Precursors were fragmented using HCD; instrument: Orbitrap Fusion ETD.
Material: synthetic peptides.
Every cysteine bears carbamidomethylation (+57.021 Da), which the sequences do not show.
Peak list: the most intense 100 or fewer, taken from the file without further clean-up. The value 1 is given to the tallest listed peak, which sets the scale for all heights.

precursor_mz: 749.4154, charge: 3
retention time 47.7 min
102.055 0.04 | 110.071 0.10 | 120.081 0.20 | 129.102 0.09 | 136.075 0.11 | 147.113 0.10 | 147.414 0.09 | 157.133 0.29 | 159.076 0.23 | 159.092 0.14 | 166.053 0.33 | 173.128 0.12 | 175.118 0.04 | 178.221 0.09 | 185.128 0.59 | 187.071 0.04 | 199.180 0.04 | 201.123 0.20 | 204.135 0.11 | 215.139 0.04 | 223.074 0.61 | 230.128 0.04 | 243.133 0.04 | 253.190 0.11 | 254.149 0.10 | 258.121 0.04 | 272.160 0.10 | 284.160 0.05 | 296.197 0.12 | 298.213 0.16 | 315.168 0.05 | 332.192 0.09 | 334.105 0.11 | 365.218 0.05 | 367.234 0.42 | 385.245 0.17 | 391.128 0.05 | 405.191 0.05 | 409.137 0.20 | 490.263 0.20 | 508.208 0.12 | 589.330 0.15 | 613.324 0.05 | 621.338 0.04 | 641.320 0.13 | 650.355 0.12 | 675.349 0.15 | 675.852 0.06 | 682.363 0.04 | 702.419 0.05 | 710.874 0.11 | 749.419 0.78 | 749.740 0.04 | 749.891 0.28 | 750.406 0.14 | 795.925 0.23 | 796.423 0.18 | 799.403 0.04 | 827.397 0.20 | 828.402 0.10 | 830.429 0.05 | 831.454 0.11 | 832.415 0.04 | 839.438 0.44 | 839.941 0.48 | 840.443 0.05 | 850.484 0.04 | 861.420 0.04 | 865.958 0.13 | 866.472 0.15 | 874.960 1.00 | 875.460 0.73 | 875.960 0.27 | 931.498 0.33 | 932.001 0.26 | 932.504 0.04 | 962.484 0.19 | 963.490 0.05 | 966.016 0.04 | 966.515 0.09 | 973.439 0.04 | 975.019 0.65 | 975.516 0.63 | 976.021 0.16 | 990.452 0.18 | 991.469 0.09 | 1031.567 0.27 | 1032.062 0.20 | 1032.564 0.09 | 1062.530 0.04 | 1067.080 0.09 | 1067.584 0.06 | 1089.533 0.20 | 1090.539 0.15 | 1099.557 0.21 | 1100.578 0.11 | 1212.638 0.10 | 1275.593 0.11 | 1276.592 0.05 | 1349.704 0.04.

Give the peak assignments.
147.113 y1 +K, 204.135 y2 +G, 332.192 y3 +Q, 490.263 y5 +GT, 589.330 y6 +V, 702.419 y7 +I, 831.454 y8 +E, 1099.557 y10 +HM, 1212.638 y11 +L, 1349.704 y12 +H, 675.349 y12++, 710.874 y13++ +A, 795.925 y15++ +GL, 839.438 y16++ +S, 874.960 y17++ +A, 931.498 y18++ +I, 975.019 y19++ +S, 650.355 y19+++, 1031.567 y20++ +L, 1067.080 y21++ +A, 185.128 b2 +LA, 298.213 b3 +L, 385.245 b4 +S, 129.102 y1-H2O, 315.168 y3-NH3, 830.429 y16-H2O++, 865.958 y17-H2O++, 966.016 y19-H2O++, 966.515 y19-NH3++, 367.234 b4-H2O, 157.133 a2, 749.419 prec+++, 159.076 int(AS), 173.128 int(LS-CO), 201.123 int(LS), 215.139 int(EI-CO), 243.133 int(EI), 254.149 int(ALS-H2O), 272.160 int(ALS), 102.055 immonium E, 110.071 immonium H, 675.852 y12++ iso1, 796.423 y15++ iso1, 839.941 y16++ iso1, 840.443 y16++ iso2, 866.472 y17-H2O++ iso1, 875.460 y17++ iso1, 875.960 y17++ iso2, 932.001 y18++ iso1, 932.504 y18++ iso2, 975.516 y19++ iso1, 976.021 y19++ iso2, 1032.062 y20++ iso1, 1032.564 y20++ iso2, 1067.584 y21++ iso1, 1100.578 y10 iso1

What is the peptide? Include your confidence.
LALSIASGLAHLHMEIVGTQGK
How sure: very high, 99%